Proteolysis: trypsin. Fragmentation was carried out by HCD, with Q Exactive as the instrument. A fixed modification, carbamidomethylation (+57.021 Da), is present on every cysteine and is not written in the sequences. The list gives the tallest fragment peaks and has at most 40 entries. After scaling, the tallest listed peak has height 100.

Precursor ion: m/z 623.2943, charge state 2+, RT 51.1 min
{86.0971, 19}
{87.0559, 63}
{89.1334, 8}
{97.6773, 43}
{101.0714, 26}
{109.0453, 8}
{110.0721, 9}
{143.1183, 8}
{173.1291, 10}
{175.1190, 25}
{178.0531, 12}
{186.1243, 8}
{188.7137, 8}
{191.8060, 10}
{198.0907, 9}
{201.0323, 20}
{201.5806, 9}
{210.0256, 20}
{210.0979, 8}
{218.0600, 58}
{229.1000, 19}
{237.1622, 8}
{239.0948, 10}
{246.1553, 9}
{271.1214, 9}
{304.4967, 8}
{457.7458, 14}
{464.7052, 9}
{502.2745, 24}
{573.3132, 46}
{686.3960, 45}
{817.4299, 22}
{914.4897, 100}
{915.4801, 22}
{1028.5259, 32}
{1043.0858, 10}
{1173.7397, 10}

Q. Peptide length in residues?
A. Length: 11 residues.

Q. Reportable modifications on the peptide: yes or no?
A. No modification to report.

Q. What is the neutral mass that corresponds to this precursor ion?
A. The value is 1244.574 Da, the product of (m/z − 1.00728) and 2.

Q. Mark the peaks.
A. {"y1 +R": 175.1190, "y2 +A": 246.1553, "y4 +QQ": 502.2745, "y5 +A": 573.3132, "y6 +L": 686.3960, "y7 +M": 817.4299, "y8 +P": 914.4897, "y8 2+": 457.7458, "y9 +N": 1028.5259, "b2 +GC": 218.0600, "PM internal": 229.1000, "imm(L/I)": 86.0971, "imm(N)": 87.0559, "imm(Q)": 101.0714}

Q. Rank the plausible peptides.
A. {"GCNPMLAQQAR": "99%"}